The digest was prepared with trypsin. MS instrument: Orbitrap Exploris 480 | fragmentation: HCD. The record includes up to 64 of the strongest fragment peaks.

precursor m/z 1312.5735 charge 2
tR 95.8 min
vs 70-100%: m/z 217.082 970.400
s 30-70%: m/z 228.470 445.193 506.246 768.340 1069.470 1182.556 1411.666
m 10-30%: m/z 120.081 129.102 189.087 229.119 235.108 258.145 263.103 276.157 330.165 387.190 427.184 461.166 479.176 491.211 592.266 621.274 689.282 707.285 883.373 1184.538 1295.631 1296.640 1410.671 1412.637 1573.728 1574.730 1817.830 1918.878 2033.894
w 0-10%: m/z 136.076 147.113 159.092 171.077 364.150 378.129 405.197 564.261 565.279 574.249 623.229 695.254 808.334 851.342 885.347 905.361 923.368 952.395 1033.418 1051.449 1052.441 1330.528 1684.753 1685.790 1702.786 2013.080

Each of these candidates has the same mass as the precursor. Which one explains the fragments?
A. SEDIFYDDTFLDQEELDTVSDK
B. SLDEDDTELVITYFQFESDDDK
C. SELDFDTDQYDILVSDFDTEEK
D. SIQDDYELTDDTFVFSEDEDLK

C.

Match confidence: 0.99
Peaks accounted for: y8 at 970.400, b2 at 217.082, y10 at 1182.556, y9 at 1069.470, y6 at 768.340, y12 M+1 at 1411.666, y4 at 506.246, b4 at 445.193, y13 M+1 at 1574.730, y12 at 1410.671, y7 at 883.373, a2 at 189.087, y5 at 621.274, y13 at 1573.728, y11 M+1 at 1296.640, F immonium at 120.081, y11 at 1295.631, int(DFDT) at 479.176, b6 at 707.285, int(LD) at 229.119, int(DF) at 263.103, y1-H2O at 129.102, y2 at 276.157, b3 at 330.165, int(LDFD) at 491.211, int(DF-CO) at 235.108, b5 at 592.266, y2-H2O at 258.145, b4-H2O at 427.184, y3-H2O at 387.190, b6-H2O at 689.282, y9-NH3 at 1052.441, int(DFD) at 378.129, b8 at 923.368, y3 at 405.197, y8-H2O at 952.395, y14-NH3 at 1684.753, y1 at 147.113, y9-H2O at 1051.449, b8-H2O at 905.361, Y immonium at 136.076, b7 at 808.334, b9-H2O at 1033.418, int(FDT) at 364.150, b5-H2O at 574.249